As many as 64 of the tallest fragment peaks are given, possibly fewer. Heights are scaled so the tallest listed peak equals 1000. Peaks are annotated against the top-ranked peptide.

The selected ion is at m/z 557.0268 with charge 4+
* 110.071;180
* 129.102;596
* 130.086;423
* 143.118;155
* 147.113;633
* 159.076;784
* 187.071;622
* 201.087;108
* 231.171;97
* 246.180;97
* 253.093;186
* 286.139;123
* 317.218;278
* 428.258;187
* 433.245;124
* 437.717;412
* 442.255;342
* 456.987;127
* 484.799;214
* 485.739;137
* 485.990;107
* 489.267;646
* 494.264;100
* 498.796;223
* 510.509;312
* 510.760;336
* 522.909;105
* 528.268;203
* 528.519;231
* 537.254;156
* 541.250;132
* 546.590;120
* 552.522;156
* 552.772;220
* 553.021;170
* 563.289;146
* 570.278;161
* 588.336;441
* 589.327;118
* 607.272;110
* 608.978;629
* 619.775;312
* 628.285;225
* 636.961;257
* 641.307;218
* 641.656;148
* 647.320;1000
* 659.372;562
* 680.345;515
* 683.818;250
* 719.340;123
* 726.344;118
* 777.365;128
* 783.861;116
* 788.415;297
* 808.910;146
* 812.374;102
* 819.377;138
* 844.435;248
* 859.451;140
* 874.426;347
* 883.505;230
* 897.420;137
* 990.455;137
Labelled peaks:
- 147.11: y_1
- 246.18: y_2
- 317.22: y_3
- 489.27: y_5
- 588.34: y_6
- 659.37: y_7
- 788.42: y_8
- 859.45: y_9
- 808.91: y_16++
- 844.44: y_17++
- 563.29: y_17+++
- 608.98: y_18+++
- 647.32: y_19+++
- 485.74: y_19++++
- 680.35: y_20+++
- 510.51: y_20++++
- 528.27: y_21++++
- 187.07: b_2
- 286.14: b_3
- 619.78: b_12++
- 683.82: b_13++
- 719.34: b_14++
- 783.86: b_15++
- 522.91: b_15+++
- 819.38: b_16++
- 546.59: b_16+++
- 897.42: b_18++
- 636.96: b_19+++
- 990.46: b_20++
- 129.10: y_1-H2O
- 130.09: y_1-NH3
- 159.08: a_2
- 552.52: prec-H2O++++
- 552.77: prec-NH3++++
- 201.09: int. AE
- 253.09: int. DH
- 110.07: imm H
- 485.99: y_19++++ iso1
- 510.76: y_20++++ iso1
- 528.52: y_21++++ iso1
- 553.02: prec-NH3++++ iso1
Candidate peptides:
  DAVDHAADRTADKAEAVGDAVK 99%
Mods: none | Molecular formula: C91H149N29O36 | Monoisotopic mass: 2224.0720 Da | Precursor error: +2.7 ppm | Intensity explained: 75% | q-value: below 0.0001 | Taxon: Akkermansia muciniphila

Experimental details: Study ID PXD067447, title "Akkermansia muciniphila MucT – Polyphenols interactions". Sample: Akkermansia muciniphila ATCC BAA-835. Recorded for this sample: strain: MucT (ATCC BAA-835); material: cells; medium: basal medium; treatment: vehicle control; time: 21 h. Digestion protease: trypsin. Recorded with HCD fragmentation (instrument: Orbitrap Exploris 480).